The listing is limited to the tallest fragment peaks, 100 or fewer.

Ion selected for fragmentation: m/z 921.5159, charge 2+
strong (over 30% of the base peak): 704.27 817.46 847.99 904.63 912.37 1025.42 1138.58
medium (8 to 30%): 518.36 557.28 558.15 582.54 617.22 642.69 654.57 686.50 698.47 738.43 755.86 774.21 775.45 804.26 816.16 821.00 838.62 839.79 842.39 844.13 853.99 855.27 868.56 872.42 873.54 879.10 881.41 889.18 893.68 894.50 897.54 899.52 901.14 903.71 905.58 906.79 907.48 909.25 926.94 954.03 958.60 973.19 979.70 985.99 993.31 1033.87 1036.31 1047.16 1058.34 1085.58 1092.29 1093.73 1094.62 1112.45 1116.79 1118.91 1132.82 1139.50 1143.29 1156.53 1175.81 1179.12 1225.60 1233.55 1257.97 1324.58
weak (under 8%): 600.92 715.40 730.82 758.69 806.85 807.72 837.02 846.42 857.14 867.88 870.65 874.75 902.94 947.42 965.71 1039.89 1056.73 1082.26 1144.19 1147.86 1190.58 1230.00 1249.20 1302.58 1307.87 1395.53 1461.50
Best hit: LIDTDKLIILSVGGANAE [confident]
Modified residues: none
Calculated mass: 1841.0146 Da
Precursor mass error: +1.4 ppm
Matched intensity: 26%
Bond coverage: 7 of 17
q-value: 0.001
Neutral mass: 1841.017 Da
Residues the ladder does not order: L1-D5, G13-A17
Fragment matches: 558.15 = b5; 617.22 = y7; 704.27 = y8; 817.46 = y9; 847.99 = b17++; 894.50 = b8-H2O; 1025.42 = b9; 1138.58 = b10; 1139.50 = b10 13C; 1156.53 = y12; 1225.60 = b11; 1324.58 = b12

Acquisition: Species listed for the study: Bathymodiolus thermophilus and Bathymodiolus azoricus. Sample conditions: material: gill tissue. Protein digestion was performed with trypsin. Fragment m/z values are accurate only to about 0.5.